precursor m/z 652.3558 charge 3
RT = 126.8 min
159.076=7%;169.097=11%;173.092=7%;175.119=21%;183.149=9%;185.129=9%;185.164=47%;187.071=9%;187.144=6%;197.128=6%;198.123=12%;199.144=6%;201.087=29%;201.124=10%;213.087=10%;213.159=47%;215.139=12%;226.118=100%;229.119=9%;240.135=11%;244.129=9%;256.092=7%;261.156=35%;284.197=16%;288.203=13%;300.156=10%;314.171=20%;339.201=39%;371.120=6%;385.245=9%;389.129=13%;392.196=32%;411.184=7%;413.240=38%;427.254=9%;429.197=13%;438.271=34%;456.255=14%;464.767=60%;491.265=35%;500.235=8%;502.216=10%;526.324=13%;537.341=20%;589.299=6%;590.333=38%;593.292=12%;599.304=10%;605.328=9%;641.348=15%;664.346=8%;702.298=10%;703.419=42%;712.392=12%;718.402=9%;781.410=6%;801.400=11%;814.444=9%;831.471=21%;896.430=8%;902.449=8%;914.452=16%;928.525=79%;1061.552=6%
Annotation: 261.156 y2 +NK, 392.196 y3 +M, 491.265 y4 +V, 590.333 y5 +V, 703.419 y6 +I, 831.471 y7 +Q, 928.525 y8 +P, 464.767 y8++, 213.159 b2 +VL, 284.197 b3 +A, 413.240 b4 +E, 526.324 b5 +I, 641.348 b6 +D, 712.392 b7 +A, 914.452 b9 +SD, 244.129 y2-NH3, 814.444 y7-NH3, 456.255 y8-NH3++, 781.410 b8-H2O, 896.430 b9-H2O, 185.164 a2, 385.245 a4, 159.076 internal AS, 173.092 internal AE-CO, 185.129 internal LA, 187.071 internal DA, 198.123 internal PQ-CO, 199.144 internal VV, 201.087 internal AE, 201.124 internal ID-CO, 226.118 internal PQ, 229.119 internal ID, 300.156 internal IDA, 314.171 internal LAE, 339.201 internal IPQ, 389.129 internal DASD, 427.254 internal LAEI, 429.197 internal AEID, 438.271 internal PQIV, 537.341 internal PQIVV
Proposed peptide: VLAEIDASDIPQIVVMNK
Confidence: 0.99
Lower-ranked matches: n/a
Theoretical neutral mass: 1954.0445 Da
Precursor mass error: +0.5 ppm
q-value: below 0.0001
Protein's organism: Cupriavidus metallidurans
Neutral mass: 1954.046 Da

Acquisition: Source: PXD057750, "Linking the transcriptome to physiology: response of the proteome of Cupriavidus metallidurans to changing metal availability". Material from Cupriavidus metallidurans CH34 was analysed. Conditions of this sample: medium: Tris-buffered mineral salt medium with sodium gluconate. The enzyme used for digestion was trypsin. Fragment spectra were generated by HCD and measured on Orbitrap Exploris 480.